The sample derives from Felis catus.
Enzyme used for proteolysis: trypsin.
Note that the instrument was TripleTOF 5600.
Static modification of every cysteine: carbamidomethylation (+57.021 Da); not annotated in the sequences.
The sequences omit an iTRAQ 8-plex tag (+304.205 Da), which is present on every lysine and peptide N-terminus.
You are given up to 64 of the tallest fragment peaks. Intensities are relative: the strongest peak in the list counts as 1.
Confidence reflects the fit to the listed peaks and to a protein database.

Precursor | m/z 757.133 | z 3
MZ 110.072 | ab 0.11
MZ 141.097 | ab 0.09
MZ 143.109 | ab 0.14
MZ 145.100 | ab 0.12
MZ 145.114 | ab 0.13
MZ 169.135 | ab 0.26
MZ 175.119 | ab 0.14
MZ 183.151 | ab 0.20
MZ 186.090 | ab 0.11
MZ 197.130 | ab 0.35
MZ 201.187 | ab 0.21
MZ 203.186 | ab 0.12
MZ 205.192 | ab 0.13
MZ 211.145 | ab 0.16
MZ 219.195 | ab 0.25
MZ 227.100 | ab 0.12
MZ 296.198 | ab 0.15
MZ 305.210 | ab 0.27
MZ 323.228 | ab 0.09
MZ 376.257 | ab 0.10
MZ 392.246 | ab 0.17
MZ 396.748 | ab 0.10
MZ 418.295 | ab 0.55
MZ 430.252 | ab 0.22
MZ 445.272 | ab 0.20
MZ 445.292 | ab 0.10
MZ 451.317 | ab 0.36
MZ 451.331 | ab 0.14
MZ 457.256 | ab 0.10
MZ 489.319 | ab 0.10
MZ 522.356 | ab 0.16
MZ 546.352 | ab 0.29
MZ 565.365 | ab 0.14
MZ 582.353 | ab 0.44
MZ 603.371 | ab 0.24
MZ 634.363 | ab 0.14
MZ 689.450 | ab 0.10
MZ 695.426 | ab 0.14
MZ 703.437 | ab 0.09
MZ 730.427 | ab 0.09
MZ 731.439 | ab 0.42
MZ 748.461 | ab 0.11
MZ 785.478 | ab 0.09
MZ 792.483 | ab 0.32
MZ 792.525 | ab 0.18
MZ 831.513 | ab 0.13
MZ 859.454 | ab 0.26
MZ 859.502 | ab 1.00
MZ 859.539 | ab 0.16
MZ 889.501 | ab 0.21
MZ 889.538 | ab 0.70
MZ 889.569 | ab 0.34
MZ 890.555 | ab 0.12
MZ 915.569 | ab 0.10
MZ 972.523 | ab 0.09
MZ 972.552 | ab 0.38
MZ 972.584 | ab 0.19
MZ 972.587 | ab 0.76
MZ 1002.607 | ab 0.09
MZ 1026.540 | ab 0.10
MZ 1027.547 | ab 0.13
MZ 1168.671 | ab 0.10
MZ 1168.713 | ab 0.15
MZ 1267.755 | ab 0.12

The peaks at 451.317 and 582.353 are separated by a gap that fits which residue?
Observed difference: 131.036. Matching residue: methionine (M). Residue mass: 131.040.

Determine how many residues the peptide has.
It has 15 residues.

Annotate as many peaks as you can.
mz,ion
451.317,y1 +K
582.353,y2 +M
695.426,y3 +I
792.483,y4 +P
396.748,y4²⁺
889.538,y5 +P
445.272,y5²⁺
1002.607,y6 +L
418.295,b1 +L
546.352,b2 +Q
603.371,b3 +G
731.439,b4 +Q
859.502,b5 +Q
972.584,b6 +L
1168.713,b8 +PV
1267.755,b9 +V
703.437,a4
305.210,cleaved tag

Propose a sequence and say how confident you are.
LQGQQLPVVLPPIMK
Assignment confidence: almost certain, 99%

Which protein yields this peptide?
Intersectin 2 (ITSN2, A0ABI7WXV8), residues 124 to 138.

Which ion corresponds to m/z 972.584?
The peak at m/z 972.584 is assigned to b6, which represents the first 6 residues (LQGQQL), charge 1+.